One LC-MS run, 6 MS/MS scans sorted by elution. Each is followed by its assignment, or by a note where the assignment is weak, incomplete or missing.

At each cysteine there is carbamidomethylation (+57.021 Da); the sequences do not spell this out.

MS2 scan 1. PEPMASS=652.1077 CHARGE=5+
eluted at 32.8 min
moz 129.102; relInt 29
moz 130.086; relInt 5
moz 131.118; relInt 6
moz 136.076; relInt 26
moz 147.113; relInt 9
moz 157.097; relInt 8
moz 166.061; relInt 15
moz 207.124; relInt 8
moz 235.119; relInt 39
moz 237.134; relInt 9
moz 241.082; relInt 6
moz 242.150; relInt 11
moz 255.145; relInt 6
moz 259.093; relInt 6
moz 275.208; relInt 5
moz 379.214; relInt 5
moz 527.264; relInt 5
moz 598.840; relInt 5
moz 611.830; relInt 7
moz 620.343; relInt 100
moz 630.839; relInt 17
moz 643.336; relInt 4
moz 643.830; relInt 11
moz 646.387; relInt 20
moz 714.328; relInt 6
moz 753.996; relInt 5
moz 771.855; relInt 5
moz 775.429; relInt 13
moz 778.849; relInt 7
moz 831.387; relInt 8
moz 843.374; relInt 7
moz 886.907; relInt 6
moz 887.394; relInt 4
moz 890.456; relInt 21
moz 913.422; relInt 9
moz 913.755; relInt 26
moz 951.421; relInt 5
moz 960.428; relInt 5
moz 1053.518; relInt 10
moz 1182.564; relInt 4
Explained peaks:
147.113 → y(1)
275.208 → y(2)
646.387 → y(6)
775.429 → y(7)
890.456 → y(8)
1053.518 → y(9)
527.264 → y(9)^2+
1182.564 → y(10)
913.422 → y(23)^3+
157.097 → b(1)
130.086 → y(1)-17
379.214 → y(7)-18^2+
129.102 → a(1)
136.076 → immonium Y
913.755 → y(23)^3+ isotope
ID: (+43.01)-LQPHPGLEKKEEEEEEEEYDEGSNLKK
Confidence: good
Intensity explained: 39%; Bonds covered: 9 of 26; Protein's organism: Homo sapiens; Neutral mass: 3255.502 Da

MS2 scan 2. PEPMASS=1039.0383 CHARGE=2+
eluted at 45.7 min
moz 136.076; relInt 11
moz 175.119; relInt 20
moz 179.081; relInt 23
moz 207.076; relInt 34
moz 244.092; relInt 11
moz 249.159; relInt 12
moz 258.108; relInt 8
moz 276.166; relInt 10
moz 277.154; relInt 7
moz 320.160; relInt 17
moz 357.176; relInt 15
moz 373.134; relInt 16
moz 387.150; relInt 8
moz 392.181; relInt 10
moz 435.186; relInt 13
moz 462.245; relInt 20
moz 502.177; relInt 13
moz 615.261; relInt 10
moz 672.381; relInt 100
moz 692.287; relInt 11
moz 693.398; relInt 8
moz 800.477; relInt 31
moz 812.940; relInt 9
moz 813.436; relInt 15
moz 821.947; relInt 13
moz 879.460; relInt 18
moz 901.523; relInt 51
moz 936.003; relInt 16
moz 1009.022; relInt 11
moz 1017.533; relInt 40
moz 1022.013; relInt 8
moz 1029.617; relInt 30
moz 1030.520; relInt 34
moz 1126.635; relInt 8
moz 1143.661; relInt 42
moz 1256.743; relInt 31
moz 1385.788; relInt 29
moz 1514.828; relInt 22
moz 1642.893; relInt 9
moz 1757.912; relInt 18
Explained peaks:
175.119 → y(1)
276.166 → y(2)
462.245 → y(3)
672.381 → y(5)
800.477 → y(6)
901.523 → y(7)
1029.617 → y(8)
1143.661 → y(9)
1256.743 → y(10)
1385.788 → y(11)
693.398 → y(11)^2+
1514.828 → y(12)
1642.893 → y(13)
821.947 → y(13)^2+
1757.912 → y(14)
879.460 → y(14)^2+
936.003 → y(15)^2+
207.076 → b(1)
320.160 → b(2)
435.186 → b(3)
692.287 → b(5)
1126.635 → y(9)-17
812.940 → y(13)-18^2+
813.436 → y(13)-17^2+
179.081 → a(1)
1030.520 → prec-17^2+
244.092 → int DQ
258.108 → int QE
357.176 → int IDQ
373.134 → int DQE
387.150 → int QEE
502.177 → int DQEE
136.076 → immonium Y
ID: (+43.01)-YIDQEELNKTKPIWTR
Confidence: firm
Intensity explained: 88%; Bonds covered: 14 of 15; Neutral mass: 2076.062 Da

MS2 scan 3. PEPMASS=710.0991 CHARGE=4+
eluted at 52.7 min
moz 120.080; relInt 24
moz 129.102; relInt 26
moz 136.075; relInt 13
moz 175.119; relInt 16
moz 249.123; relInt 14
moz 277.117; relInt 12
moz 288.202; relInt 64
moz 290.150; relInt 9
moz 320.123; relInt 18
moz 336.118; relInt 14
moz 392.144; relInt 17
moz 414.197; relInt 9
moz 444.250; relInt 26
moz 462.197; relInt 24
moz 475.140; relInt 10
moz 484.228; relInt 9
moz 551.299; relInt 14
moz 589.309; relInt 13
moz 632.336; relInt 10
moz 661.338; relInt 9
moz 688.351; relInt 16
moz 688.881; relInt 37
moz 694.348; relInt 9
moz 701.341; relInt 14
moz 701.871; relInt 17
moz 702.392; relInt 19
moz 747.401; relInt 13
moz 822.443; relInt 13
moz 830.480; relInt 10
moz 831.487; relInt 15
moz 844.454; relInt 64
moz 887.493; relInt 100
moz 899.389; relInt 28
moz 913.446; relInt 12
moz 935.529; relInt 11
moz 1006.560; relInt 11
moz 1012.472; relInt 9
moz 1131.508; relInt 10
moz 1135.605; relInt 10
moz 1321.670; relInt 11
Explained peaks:
175.119 → y(1)
887.493 → y(8)
444.250 → y(8)^2+
1321.670 → y(12)
661.338 → y(12)^2+
913.446 → y(16)^2+
899.389 → b(8)
1012.472 → b(9)
336.118 → int GDY
392.144 → int FED
120.080 → immonium F
136.075 → immonium Y
ID: KPPEADM(+15.99)NIFEDIGDYVPSTTKTPR
Confidence: tentative
Neutral mass: 2836.367 Da

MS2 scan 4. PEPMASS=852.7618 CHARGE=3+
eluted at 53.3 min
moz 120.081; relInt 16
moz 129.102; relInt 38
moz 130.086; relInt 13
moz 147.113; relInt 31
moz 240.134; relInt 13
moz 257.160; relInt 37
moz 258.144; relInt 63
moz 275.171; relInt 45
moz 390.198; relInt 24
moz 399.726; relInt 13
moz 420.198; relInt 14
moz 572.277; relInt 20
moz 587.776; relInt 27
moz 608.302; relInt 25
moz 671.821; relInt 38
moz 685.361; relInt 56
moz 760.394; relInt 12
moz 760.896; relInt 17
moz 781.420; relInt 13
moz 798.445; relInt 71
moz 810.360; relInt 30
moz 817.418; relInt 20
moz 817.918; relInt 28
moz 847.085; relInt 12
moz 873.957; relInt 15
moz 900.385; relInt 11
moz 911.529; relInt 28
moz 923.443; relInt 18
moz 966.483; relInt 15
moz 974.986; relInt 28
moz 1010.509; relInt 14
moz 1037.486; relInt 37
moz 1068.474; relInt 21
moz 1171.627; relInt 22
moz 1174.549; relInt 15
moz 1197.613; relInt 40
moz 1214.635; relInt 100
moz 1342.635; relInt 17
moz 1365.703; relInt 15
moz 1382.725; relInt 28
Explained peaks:
147.113 → y(1)
275.171 → y(2)
390.198 → y(3)
608.302 → y(5)
810.360 → y(7)
923.443 → y(8)
1037.486 → y(9)
1174.549 → y(10)
587.776 → y(10)^2+
1342.635 → y(12)
671.821 → y(12)^2+
572.277 → b(5)
685.361 → b(6)
798.445 → b(7)
399.726 → b(7)^2+
911.529 → b(8)
1214.635 → b(11)
1382.725 → b(13)
760.394 → b(14)^2+
817.418 → b(15)^2+
873.957 → b(16)^2+
974.986 → b(18)^2+
1010.509 → b(19)^2+
129.102 → y(1)-18
130.086 → y(1)-17
257.160 → y(2)-18
258.144 → y(2)-17
781.420 → b(7)-17
1197.613 → b(11)-17
1365.703 → b(13)-17
966.483 → b(18)-17^2+
847.085 → prec-17^3+
420.198 → int PAHN
120.081 → immonium F
760.896 → b(14)^2+ isotope
817.918 → b(15)^2+ isotope
ID: (+43.01)-GRESVLIISTDPAHNISDAFDQK
Confidence: firm
Intensity explained: 94%; Bonds covered: 14 of 22; Protein's organism: Homo sapiens; Neutral mass: 2555.264 Da

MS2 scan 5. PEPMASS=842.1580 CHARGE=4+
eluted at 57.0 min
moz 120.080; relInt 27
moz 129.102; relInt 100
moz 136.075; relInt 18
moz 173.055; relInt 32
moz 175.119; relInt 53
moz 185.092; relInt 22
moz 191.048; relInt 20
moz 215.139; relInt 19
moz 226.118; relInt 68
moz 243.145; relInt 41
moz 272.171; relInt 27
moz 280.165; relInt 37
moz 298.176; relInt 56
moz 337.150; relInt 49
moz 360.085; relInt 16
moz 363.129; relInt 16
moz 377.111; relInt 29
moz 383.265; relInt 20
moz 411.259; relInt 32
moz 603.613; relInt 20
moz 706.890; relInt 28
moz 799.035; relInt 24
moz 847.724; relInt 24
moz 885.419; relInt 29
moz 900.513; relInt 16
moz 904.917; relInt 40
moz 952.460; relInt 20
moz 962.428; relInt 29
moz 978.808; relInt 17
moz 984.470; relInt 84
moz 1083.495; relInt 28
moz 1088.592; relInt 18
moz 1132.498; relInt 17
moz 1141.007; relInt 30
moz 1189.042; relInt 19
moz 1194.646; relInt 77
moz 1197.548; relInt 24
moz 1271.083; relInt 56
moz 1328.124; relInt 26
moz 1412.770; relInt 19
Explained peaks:
175.119 → y(1)
904.917 → y(16)^2+
603.613 → y(16)^3+
962.428 → y(17)^2+
1083.495 → y(19)^2+
1141.007 → y(20)^2+
1197.548 → y(21)^2+
1271.083 → y(22)^2+
847.724 → y(22)^3+
885.419 → y(23)^3+
984.470 → y(26)^3+
173.055 → b(1)
1132.498 → y(20)-17^2+
1189.042 → y(21)-17^2+
280.165 → int PSI-18
298.176 → int PSI
411.259 → int PSII
120.080 → immonium F
ID: (+43.01)-ENKPSIIFIDEIDSLCGSRSENESEAARR
Confidence: good
Intensity explained: 48%; Bonds covered: 10 of 28; Protein's organism: Homo sapiens; Neutral mass: 3364.603 Da

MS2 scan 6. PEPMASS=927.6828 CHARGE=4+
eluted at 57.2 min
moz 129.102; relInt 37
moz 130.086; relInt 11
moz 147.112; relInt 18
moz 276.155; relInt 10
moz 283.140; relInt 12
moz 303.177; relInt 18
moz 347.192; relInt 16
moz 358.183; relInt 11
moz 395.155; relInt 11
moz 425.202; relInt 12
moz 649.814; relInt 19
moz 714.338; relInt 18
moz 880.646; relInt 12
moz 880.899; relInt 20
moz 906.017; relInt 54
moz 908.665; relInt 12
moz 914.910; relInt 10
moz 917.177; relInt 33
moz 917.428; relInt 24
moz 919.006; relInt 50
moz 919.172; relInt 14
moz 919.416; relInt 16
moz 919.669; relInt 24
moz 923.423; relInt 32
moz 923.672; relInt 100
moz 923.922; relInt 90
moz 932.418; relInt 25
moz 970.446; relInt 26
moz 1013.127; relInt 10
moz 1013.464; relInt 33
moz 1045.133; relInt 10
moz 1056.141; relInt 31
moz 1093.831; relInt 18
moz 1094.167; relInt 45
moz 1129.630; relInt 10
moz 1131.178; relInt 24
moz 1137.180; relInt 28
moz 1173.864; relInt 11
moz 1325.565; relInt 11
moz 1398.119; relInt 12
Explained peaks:
147.112 → y(1)
276.155 → y(2)
347.192 → y(3)
649.814 → y(10)^2+
714.338 → y(11)^2+
1398.119 → y(22)^2+
932.418 → y(22)^3+
1013.127 → y(24)^3+
1056.141 → y(25)^3+
1093.831 → y(26)^3+
1325.565 → b(10)
129.102 → y(1)-18
130.086 → y(1)-17
283.140 → b(2)-17
923.423 → prec-17^4+
923.672 → prec-17^4+ isotope
923.922 → prec-17^4+ 2nd isotope
1013.464 → y(24)^3+ isotope
1094.167 → y(26)^3+ isotope
ID: (+43.01)-KQELEEICHDLEARVEEEEERCQHLQAEK
Confidence: good
Intensity explained: 56%; Bonds covered: 10 of 28; Protein's organism: Homo sapiens; Neutral mass: 3706.702 Da

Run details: The origin of the sample is Homo sapiens. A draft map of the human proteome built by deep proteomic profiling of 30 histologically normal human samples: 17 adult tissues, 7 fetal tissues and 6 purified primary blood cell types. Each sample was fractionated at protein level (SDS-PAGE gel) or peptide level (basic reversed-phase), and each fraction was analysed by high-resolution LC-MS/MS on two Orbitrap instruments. Conditions of this sample: clinical group: histologically normal; time: fetal; material: testis; extract: basic reversed-phase peptide fractionation; method: basic reversed-phase fractionation, LTQ Orbitrap Elite; fraction: 07. The digestion used trypsin. MS/MS fragmentation: HCD.